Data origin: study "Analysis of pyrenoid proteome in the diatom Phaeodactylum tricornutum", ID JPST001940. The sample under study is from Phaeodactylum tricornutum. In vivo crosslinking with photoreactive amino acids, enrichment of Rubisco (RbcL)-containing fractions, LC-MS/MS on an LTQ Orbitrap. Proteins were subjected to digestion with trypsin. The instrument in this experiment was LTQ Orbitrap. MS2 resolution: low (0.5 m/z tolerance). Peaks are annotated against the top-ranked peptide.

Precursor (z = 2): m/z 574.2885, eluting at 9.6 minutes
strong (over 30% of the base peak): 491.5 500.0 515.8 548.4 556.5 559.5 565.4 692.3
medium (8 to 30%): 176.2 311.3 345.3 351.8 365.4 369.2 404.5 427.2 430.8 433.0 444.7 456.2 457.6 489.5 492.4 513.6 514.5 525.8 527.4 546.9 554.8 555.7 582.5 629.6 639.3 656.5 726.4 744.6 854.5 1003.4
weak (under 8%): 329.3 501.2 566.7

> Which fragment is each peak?
404.5  y4
491.5  y5 +S
548.4  y6 +G
692.3  y8 +GS
489.5  y11^2 +EGV
456.2  b5
744.6  b9
582.5  b7-H2O
726.4  b9-H2O
854.5  b11-H2O
565.4  p-H2O^2
492.4  y5 M+1

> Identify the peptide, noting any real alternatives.
AVEGVGSGSGATR (prob. 99%)